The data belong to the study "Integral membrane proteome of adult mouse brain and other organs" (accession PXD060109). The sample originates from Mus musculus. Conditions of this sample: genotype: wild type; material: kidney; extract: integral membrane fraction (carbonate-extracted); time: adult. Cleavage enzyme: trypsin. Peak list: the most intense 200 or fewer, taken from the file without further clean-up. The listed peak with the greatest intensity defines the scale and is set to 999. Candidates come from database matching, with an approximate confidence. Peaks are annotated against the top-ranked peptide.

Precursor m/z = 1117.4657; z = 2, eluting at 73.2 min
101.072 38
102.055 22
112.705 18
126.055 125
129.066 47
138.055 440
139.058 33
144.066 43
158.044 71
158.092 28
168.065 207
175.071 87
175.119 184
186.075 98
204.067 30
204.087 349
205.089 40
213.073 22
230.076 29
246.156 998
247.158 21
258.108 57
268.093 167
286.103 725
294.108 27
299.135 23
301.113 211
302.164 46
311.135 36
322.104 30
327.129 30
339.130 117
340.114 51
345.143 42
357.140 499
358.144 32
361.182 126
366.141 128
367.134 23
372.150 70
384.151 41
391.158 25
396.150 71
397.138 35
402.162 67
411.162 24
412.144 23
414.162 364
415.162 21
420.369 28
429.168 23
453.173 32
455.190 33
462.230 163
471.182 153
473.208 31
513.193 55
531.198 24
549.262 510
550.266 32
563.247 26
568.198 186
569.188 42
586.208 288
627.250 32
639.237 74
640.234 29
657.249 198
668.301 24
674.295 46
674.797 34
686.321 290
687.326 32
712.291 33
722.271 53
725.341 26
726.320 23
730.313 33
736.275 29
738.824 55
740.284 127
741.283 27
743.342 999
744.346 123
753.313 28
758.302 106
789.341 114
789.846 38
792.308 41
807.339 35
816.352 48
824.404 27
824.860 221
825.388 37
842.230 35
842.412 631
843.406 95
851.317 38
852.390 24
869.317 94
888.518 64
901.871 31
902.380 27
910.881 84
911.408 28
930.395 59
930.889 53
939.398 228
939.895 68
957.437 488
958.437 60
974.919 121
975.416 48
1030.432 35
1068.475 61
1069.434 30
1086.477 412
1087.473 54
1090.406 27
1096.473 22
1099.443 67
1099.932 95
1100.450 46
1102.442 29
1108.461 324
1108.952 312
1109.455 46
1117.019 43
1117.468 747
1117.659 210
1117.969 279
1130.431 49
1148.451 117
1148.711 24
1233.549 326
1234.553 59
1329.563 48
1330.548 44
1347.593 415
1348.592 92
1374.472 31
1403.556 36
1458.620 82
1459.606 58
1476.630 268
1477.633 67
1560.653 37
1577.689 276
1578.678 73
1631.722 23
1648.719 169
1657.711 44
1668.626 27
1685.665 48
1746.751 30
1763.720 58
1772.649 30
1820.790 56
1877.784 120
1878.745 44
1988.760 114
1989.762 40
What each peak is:
* 101.072 = imm Q
* 102.055 = imm E
* 129.066 = internal AG
* 158.044 = b1
* 158.092 = y1-NH3
* 175.119 = y1
* 230.076 = internal GGD
* 246.156 = y2
* 247.158 = y2 isotope
* 258.108 = a2
* 268.093 = b2-H2O
* 286.103 = b2
* 301.113 = internal AGGD
* 327.129 = internal TEN-H2O
* 339.130 = b3-H2O
* 340.114 = b3-NH3
* 345.143 = internal TEN
* 357.140 = b3
* 358.144 = b3 isotope
* 361.182 = y3
* 391.158 = internal ENF
* 396.150 = b4-H2O
* 397.138 = b4-NH3
* 414.162 = b4
* 415.162 = b4 isotope
* 453.173 = b5-H2O
* 462.230 = y4
* 471.182 = b5
* 549.262 = y5
* 550.266 = y5 isotope
* 568.198 = b6-H2O
* 569.188 = b6-NH3
* 586.208 = b6
* 639.237 = b7-H2O
* 640.234 = b7-H2O isotope
* 657.249 = b7
* 668.301 = y6-H2O
* 674.295 = y12++
* 674.797 = y12++ isotope
* 686.321 = y6
* 687.326 = y6 isotope
* 725.341 = y7-H2O
* 726.320 = y7-NH3
* 730.313 = y13-NH3++
* 738.824 = y13++
* 740.284 = b8-H2O
* 741.283 = b8-H2O isotope
* 743.342 = y7
* 744.346 = y7 isotope
* 758.302 = b8
* 789.341 = y14++
* 789.846 = y14++ isotope
* 816.352 = y15-NH3++
* 824.404 = y8-H2O
* 824.860 = y15++
* 825.388 = y8-NH3
* 842.412 = y8
* 869.317 = b9-H2O
* 901.871 = y17-H2O++
* 902.380 = y17-H2O++ isotope
* 910.881 = y17++
* 930.395 = y18-H2O++
* 930.889 = y18-H2O++ isotope
* 939.398 = y18++
* 939.895 = y18++ isotope
* 957.437 = y9
* 958.437 = y9 isotope
* 974.919 = y19++
* 975.416 = y19++ isotope
* 1030.432 = y20-NH3++
* 1068.475 = y10-H2O
* 1086.477 = y10
* 1087.473 = y10 isotope
* 1108.461 = prec-H2O++
* 1117.468 = prec++
* 1117.969 = prec++ isotope
* 1130.431 = b11-H2O
* 1148.451 = b11
* 1233.549 = y11
* 1234.553 = y11 isotope
* 1330.548 = y12-NH3
* 1347.593 = y12
* 1348.592 = y12 isotope
* 1458.620 = y13-H2O
* 1459.606 = y13-NH3
* 1476.630 = y13
* 1477.633 = y13 isotope
* 1560.653 = y14-NH3
* 1577.689 = y14
* 1648.719 = y15
* 1668.626 = b16-NH3
* 1685.665 = b16
* 1877.784 = y18
* 1988.760 = b19
* 1989.762 = b19 isotope
Shortlist:
1. (fo)-EQAGGDATENFEDVGHSTDAR [85%]
2. anything else [15%]
Mods: formylation on the N-terminus
Formula: C89H132N28O40
Calculated mass: 2232.9156 Da
Matched intensity: 77%
Backbone bonds with an ion: 20 of 20
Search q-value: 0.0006
From protein: Cytochrome b5 (Cyb5a, P56395)
Position in protein: 53-73
Protein's organism: Mus musculus
Measured neutral mass: 2232.917 Da
Stretches of unproven order: none